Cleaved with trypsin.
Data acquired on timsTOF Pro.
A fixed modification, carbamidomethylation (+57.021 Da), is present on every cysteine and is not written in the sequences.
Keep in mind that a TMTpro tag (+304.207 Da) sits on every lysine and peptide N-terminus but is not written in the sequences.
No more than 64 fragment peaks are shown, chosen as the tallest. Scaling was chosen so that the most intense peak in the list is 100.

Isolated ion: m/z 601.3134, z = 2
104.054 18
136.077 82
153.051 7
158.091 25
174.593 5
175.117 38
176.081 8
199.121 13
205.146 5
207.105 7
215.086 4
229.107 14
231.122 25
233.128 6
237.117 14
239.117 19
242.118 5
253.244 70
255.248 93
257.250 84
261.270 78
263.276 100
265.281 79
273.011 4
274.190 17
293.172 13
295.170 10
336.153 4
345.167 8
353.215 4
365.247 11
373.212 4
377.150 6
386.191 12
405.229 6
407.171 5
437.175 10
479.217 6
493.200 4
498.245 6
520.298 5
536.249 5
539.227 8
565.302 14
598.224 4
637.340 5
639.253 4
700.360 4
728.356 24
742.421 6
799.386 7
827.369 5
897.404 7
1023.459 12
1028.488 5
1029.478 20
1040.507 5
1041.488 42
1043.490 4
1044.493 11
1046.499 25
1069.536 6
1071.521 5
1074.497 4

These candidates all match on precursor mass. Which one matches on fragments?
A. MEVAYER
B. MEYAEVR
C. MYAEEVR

MEYAEVR, choice B. Matched b and y ions: 3 for A, 6 for B and 3 for C.

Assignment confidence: 95%
Peak identities: y1+ at 175.117, y2+ at 274.190, y5+ at 637.340, b2+ at 565.302, b3+ at 728.356, b4+ at 799.386, y1-NH3+ at 158.091, a3+ at 700.360, Imm-M at 104.054, Imm-Y at 136.077